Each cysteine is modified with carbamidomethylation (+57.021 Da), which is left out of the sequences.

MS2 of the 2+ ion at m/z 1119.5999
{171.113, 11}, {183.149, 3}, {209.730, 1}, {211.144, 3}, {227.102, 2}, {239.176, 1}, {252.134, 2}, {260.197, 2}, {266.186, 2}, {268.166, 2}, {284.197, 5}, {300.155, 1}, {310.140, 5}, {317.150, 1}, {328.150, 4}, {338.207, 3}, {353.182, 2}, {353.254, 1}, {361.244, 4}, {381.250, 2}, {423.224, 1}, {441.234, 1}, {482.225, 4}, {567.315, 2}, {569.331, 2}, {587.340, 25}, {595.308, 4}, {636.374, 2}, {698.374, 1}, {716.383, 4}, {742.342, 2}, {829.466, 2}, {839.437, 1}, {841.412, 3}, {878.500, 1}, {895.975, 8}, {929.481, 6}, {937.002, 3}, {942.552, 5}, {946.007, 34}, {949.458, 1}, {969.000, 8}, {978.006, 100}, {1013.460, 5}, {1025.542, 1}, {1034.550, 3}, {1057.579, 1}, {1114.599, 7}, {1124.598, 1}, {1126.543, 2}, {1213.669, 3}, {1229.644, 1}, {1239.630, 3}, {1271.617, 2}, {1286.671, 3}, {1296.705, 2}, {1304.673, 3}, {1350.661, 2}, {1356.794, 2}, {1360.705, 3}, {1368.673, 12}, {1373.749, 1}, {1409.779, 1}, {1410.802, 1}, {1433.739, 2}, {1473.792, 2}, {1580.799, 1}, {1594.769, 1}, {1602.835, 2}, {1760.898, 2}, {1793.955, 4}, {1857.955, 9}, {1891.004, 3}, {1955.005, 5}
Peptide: AVLPPGTEIM[+15.9949]VGDLLEPETIK (prob. 99%)
Chemical formula: C100H168N22O33S; Mass error: -0.6 ppm; Bonds covered: 16 of 20; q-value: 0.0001; Species: Synechocystis sp.; Measured neutral mass: 2237.185 Da
Ions assigned: 260.197 y2 +IK, 361.244 y3 +T, 587.340 y5 +PE, 716.383 y6 +E, 829.466 y7 +L, 942.552 y8 +L, 1057.579 y9 +D, 1114.599 y10 +G, 1213.669 y11 +V, 1360.705 y12 +M[+15.9949], 1473.792 y13 +I, 1602.835 y14 +E, 1760.898 y16 +GT, 1857.955 y17 +P, 929.481 y17^2, 1955.005 y18 +P, 978.006 y18^2, 1034.550 y19^2 +L, 171.113 b2 +AV, 284.197 b3 +L, 381.250 b4 +P, 636.374 b7 +PGT, 878.500 b9 +EI, 1025.542 b10 +M[+15.9949], 1124.598 b11 +V, 569.331 y5-H2O, 698.374 y6-H2O, 1296.705 y12-CH4SO, 1793.955 y17-CH4SO, 1891.004 y18-CH4SO, 946.007 y18-CH4SO^2, 969.000 y18-H2O^2, 266.186 b3-H2O, 353.254 a4, 183.149 internal-LP-CO, 211.144 internal-LP, 227.102 internal-EP, 252.134 internal-PPG, 310.140 internal-PET-H2O, 328.150 internal-PET, 353.182 internal-PPGT, 441.234 internal-PETI, 482.225 internal-PPGTE, 595.308 internal-PPGTEI

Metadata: The sample is from Synechocystis sp. PCC 6803 substr. GT-I. Sample conditions: strain: PCC 6803 substrain GT-I; material: cells; medium: BG-11; setting: turbidostat photobioreactor, artificial day-night light regime, 7% CO2. Proteins were subjected to digestion with trypsin. Fragmentation was carried out by HCD, with Q Exactive HF as the instrument.